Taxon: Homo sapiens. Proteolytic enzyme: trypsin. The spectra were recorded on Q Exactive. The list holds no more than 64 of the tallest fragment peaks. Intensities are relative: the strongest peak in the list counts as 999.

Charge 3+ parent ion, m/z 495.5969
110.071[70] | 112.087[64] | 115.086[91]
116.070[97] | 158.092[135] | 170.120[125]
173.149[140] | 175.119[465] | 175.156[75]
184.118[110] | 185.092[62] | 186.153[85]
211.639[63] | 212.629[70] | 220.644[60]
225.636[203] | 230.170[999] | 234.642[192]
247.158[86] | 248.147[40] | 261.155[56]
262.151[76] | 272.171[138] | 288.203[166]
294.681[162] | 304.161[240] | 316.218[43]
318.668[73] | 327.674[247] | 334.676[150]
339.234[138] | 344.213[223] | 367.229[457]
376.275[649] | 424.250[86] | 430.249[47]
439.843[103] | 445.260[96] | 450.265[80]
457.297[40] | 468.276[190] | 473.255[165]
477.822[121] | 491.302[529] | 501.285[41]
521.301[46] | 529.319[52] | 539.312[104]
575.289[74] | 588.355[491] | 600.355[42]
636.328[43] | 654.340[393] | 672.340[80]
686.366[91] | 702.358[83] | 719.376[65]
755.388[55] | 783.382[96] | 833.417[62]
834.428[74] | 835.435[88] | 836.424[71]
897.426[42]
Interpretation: [TMT6plex]-HTADENPDK[TMT6plex]
Reliability: 99%
Modifications: a TMT 6/10/11-plex tag on the N-terminus and a TMT 6/10/11-plex tag on K9
Elemental formula: C57[13C]8H103N15[15N]2O22
Precursor error: +1.1 ppm
Share of listed intensity explained: 57%
Cleavages seen: 8 of 8
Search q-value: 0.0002
Source protein: Protein ECT2 (ECT2, Q9H8V3)
Position in protein: 613-621
Organism: Homo sapiens
Observed mass: 1483.769 Da
Peak annotations:
230.170,whole tag
376.275,y1
491.302,y2
588.355,y3
367.229,b1
654.340,b4
327.674,b4^2
225.636,b2-H2O^2
234.642,b2^2
468.276,b2
294.681,y3^2
339.234,a1
184.118,b1^2
539.312,b3
783.382,b5
450.265,b2-H2O
318.668,b4-H2O^2
110.071,immonium H
261.155,b3-H2O^2
755.388,a5
521.301,b3-H2O
636.328,b4-H2O
897.426,b6